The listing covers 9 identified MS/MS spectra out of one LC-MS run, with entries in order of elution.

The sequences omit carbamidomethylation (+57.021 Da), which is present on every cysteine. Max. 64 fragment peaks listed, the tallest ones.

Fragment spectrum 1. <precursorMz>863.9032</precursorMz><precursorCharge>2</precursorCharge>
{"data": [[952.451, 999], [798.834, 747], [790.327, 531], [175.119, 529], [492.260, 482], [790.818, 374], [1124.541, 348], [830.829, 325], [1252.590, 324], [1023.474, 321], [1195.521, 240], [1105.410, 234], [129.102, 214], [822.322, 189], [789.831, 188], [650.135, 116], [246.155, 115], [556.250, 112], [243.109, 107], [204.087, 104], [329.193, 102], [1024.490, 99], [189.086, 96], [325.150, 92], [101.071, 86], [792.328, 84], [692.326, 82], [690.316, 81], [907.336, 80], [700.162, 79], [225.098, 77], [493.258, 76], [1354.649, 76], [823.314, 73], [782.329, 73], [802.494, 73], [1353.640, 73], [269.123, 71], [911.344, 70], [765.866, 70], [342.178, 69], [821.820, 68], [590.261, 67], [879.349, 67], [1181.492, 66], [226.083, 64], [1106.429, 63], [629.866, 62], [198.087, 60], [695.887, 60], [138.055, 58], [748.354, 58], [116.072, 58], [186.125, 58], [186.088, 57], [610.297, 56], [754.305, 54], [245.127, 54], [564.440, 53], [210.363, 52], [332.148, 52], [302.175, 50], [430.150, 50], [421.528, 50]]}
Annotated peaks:
175.12 y1 +R
692.33 y7
952.45 y9 +PY
1023.47 y10 +A
1124.54 y11 +T
1252.59 y13 +GA
1353.64 y14 +T
189.09 b2 +ST
101.07 Imm-Q
1354.65 y14 M+1
Plausible peptides:
  STGQTGATAPYGASSSQR (good)
Chemical formula: C69H111N23O29
Calculated monoisotopic mass: 1725.7918 Da
Mass error: +0.0 ppm

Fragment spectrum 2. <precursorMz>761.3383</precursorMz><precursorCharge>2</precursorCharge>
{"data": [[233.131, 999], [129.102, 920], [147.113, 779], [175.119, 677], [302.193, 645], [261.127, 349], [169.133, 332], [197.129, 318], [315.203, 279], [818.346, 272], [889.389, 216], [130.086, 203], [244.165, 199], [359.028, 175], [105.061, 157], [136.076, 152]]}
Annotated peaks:
147.11 y1 +K
244.17 y2 +P
315.20 y3 +A
818.35 y8
889.39 y9 +A
261.13 b2 +M(+15.99)L
129.10 y1-H2O
130.09 y1-NH3
197.13 b2-CH4SO
233.13 a2
Plausible peptides:
  M(+15.99)LTGDVASEGDDAPK (good)
Chemical formula: C61H100N16O27S
Calculated monoisotopic mass: 1520.6665 Da
Mass error: -2.9 ppm

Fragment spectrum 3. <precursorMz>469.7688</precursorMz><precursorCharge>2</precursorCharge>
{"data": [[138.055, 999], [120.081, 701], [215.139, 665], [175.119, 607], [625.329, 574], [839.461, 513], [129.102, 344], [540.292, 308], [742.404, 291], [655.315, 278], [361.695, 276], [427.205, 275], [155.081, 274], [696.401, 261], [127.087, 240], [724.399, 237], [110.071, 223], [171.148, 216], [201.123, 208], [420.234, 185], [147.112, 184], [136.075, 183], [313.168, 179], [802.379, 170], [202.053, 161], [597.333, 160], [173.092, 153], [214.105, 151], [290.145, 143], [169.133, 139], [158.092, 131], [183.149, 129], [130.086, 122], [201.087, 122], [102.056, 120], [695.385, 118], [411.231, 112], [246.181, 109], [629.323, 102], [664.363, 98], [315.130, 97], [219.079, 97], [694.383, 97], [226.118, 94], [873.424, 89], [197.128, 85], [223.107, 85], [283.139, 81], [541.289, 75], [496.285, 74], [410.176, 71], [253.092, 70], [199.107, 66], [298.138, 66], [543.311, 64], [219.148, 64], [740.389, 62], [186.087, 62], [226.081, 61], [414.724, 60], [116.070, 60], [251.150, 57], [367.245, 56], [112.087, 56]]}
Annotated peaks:
215.14 y2 +PV
629.32 y5 +REE
742.40 y6 +L
839.46 y7 +P
420.23 y7++
197.13 b2 +VP
724.40 b6
411.23 b7++ +P
169.13 a2
696.40 a6
102.06 Imm-E
112.09 Imm-R-NH3
Plausible peptides:
  VPLREEPV (firm)
Chemical formula: C42H71N11O13
Calculated monoisotopic mass: 937.5233 Da
Mass error: -0.2 ppm

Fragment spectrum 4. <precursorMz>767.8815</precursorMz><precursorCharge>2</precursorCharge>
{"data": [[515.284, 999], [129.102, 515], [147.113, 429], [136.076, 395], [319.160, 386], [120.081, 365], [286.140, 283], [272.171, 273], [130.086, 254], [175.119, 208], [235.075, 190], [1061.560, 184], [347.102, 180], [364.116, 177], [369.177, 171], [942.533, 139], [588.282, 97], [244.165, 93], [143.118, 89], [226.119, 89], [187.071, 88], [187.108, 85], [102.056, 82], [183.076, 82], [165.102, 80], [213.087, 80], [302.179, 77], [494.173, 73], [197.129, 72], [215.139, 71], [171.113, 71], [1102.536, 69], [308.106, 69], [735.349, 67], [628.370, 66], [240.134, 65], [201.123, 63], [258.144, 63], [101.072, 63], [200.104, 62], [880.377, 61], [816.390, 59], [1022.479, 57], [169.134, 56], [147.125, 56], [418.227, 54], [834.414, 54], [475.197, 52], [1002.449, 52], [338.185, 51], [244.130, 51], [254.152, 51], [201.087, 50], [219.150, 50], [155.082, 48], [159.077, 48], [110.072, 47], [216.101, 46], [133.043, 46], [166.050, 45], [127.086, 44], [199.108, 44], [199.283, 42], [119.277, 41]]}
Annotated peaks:
147.11 y1 +K
319.16 y3 +GD
418.23 y4 +V
515.28 y5 +P
628.37 y6 +I
942.53 y9 +ADK
1102.54 y10 +C
187.07 b2 +AD
286.14 b3 +V
129.10 y1-H2O
130.09 y1-NH3
244.13 y2-H2O
159.08 a2
258.14 a3
169.13 int(PV-CO)
197.13 int(PV)
254.15 int(PVG)
308.11 int(FC)
347.10 int(CAD)
369.18 int(PVGD)
475.20 int(CADK)
494.17 int(FCAD)
120.08 Imm-F
133.04 Imm-C(cam)
Plausible peptides:
  ADVFCADKIPVGDK (firm)
Chemical formula: C67H107N17O22S
Calculated monoisotopic mass: 1533.7497 Da
Mass error: -0.8 ppm

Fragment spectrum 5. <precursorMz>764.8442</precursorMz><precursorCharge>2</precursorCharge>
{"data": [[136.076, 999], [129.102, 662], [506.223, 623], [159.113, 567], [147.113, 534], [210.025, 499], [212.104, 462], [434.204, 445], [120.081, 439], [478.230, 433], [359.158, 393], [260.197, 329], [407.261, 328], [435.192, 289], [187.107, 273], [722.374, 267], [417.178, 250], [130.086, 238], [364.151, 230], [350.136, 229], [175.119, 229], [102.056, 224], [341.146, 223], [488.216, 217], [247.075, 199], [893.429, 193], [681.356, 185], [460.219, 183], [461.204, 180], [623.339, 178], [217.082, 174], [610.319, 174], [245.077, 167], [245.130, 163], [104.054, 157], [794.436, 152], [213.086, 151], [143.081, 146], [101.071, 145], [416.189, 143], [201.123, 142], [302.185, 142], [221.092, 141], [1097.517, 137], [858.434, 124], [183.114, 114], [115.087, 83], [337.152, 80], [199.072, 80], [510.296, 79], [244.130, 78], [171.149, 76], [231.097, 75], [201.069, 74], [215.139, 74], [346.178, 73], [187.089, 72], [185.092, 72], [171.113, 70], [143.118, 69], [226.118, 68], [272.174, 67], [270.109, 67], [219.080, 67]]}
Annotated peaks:
147.11 y1 +K
610.32 y5
681.36 y6 +A
794.44 y7 +L
247.08 b2 +MD
129.10 y1-H2O
130.09 y1-NH3
219.08 a2
101.07 Imm-Q
102.06 Imm-E
104.05 Imm-M
120.08 Imm-F
Plausible peptides:
  MDEETELATFQSK (good)
Chemical formula: C64H101N15O26S
Calculated monoisotopic mass: 1527.6763 Da
Mass error: -1.6 ppm

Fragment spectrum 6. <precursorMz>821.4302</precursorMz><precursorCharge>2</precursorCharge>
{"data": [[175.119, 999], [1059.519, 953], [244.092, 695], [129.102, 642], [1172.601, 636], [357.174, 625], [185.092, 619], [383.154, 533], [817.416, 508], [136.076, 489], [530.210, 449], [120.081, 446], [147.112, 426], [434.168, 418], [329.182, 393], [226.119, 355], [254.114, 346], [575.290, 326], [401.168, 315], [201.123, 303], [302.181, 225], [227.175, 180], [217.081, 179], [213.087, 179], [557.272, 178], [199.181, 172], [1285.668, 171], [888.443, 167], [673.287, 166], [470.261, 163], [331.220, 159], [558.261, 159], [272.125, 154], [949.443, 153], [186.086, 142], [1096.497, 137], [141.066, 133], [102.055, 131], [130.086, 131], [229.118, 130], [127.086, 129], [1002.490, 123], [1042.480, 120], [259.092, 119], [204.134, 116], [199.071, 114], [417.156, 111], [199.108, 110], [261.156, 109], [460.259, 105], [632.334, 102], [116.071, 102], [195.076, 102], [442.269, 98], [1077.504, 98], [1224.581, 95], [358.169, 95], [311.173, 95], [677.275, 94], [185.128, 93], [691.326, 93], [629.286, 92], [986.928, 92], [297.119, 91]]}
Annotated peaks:
175.12 y1 +R
632.33 y5
817.42 y8 +GGA
888.44 y9 +A
1002.49 y10 +N
1059.52 y11 +G
1172.60 y12 +L
1285.67 y13 +I
244.09 b3 +AGD
357.17 b4 +I
470.26 b5 +I
1042.48 y11-NH3
329.18 a4
186.09 int(AGG)
102.06 Imm-E
Plausible peptides:
  AGDIILGNAGGAEITNR (firm)
Chemical formula: C68H116N22O25
Calculated monoisotopic mass: 1640.8482 Da
Mass error: -1.4 ppm

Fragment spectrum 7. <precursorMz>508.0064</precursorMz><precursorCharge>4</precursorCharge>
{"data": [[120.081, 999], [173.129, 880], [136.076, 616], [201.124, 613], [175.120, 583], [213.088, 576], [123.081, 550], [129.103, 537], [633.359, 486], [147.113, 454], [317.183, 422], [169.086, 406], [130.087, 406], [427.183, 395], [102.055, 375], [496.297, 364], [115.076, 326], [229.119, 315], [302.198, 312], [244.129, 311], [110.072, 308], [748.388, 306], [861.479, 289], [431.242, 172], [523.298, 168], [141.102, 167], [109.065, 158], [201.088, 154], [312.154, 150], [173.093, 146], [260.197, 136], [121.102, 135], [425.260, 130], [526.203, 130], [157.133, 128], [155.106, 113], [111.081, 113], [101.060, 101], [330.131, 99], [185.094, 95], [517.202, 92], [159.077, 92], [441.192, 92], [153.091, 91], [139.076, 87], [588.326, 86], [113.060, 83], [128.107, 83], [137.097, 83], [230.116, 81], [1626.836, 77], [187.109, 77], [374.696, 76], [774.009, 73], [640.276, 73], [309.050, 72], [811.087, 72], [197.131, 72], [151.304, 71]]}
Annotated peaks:
175.12 y1 +R
425.26 y3 +HL
496.30 y4 +A
633.36 y5 +H
317.18 y5++
748.39 y6 +D
374.70 y6++
861.48 y7 +L
431.24 y7++
523.30 y9++ +AL
229.12 b2 +VE
441.19 b4 +PD
201.12 a2
312.15 int(PDV)
330.13 int(DVD)
427.18 int(PDVD)
102.06 Imm-E
110.07 Imm-H
Plausible peptides:
  VEPDVDAEEALLDHAHLR (firm)
Chemical formula: C87H137N25O31
Calculated monoisotopic mass: 2027.9912 Da
Mass error: +2.6 ppm

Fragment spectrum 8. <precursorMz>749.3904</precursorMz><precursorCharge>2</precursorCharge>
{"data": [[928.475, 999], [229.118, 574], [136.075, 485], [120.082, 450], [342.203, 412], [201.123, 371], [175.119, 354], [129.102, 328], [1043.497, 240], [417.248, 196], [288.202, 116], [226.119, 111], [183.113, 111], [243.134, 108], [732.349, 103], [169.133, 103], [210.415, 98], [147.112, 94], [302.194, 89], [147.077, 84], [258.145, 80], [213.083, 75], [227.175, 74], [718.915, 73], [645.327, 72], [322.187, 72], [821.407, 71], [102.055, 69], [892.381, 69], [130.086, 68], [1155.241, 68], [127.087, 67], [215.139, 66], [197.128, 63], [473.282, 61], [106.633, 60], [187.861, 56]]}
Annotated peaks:
175.12 y1 +R
288.20 y2 +L
417.25 y3 +E
732.35 y6 +EAD
928.48 y8 +PV
1043.50 y9 +D
229.12 b2 +ID
342.20 b3 +L
201.12 a2
169.13 int(PV-CO)
197.13 int(PV)
215.14 int(EL-CO)
227.18 int(LL)
243.13 int(EL)
102.06 Imm-E
Plausible peptides:
  IDLLDPVEADELR (firm)
Chemical formula: C65H108N16O24
Calculated monoisotopic mass: 1496.7722 Da
Mass error: -4.0 ppm

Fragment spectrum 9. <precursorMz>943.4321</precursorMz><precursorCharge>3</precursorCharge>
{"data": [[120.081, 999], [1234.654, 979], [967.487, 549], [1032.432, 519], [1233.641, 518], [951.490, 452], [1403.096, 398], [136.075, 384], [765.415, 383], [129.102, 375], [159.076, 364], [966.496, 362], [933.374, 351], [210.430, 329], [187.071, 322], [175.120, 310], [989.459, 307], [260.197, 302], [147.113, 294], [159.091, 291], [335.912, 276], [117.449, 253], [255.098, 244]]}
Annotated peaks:
147.11 y1 +K
260.20 y2 +L
765.42 y6
951.49 y7 +W
187.07 b2 +DA
1032.43 b9
129.10 y1-H2O
159.08 a2
120.08 Imm-F
136.08 Imm-Y
159.09 Imm-W
Plausible peptides:
  DAEYTSHEVTIDDAQMAWFEQTLK (good)
Chemical formula: C124H182N30O44S
Calculated monoisotopic mass: 2827.2647 Da
Mass error: +3.5 ppm

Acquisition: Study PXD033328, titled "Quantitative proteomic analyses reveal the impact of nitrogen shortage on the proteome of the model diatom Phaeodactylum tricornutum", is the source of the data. The sample originates from Phaeodactylum tricornutum. Sample details: strain: Pt1 CCMP2561; material: cells; time: 7 days. The proteins were cleaved with trypsin. MS2 spectra: HCD, acquired on Q Exactive HF.